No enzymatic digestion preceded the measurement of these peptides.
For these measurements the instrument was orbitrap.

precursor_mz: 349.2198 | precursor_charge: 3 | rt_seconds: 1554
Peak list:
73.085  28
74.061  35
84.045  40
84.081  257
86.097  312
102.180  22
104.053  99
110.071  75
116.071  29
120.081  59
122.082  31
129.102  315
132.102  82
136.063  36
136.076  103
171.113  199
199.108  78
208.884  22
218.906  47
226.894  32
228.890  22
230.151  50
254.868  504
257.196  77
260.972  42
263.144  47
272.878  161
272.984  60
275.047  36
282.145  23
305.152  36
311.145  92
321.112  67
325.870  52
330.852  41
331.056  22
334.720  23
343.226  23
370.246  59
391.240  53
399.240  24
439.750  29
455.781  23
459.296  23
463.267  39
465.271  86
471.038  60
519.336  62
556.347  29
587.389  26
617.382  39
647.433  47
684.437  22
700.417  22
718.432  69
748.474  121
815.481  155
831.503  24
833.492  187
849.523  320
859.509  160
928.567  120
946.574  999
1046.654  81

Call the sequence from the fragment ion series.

The 3+ precursor ion, m/z 349.2198, has neutral mass 1044.638 Da.

y series read C-terminus first; origin at water plus a proton (19.018):
y1 132.102: +113.084 = L/I
y2 263.144: +131.042 = M
y3 391.240: +128.096 = K
y4 519.336: +128.096 = K
y5 647.433: +128.097 = K
y6 748.474: +101.041 = T
y7 849.523: +101.049 = T
y8 946.574: +97.051 = P
From the final y ion to the full peptide (MH+): 99.07 = V

Matched to VPTTKKKML, 1044.637 Da calc. The masses do not tell L from I, so that choice is not read from the ladders.

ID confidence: very high
Annotation: 74.061 -> T immonium; 84.081 -> K-NH3 immonium; 86.097 -> L/I immonium; 104.053 -> M immonium; 132.102 -> y1; 263.144 -> y2; 391.240 -> y3; 459.296 -> int TTKK; 465.271 -> y8-NH3^2+; 519.336 -> y4; 556.347 -> int PTTKK; 647.433 -> y5; 684.437 -> int PTTKKK; 748.474 -> y6; 831.503 -> y7-H2O; 849.523 -> y7; 928.567 -> y8-H2O; 946.574 -> y8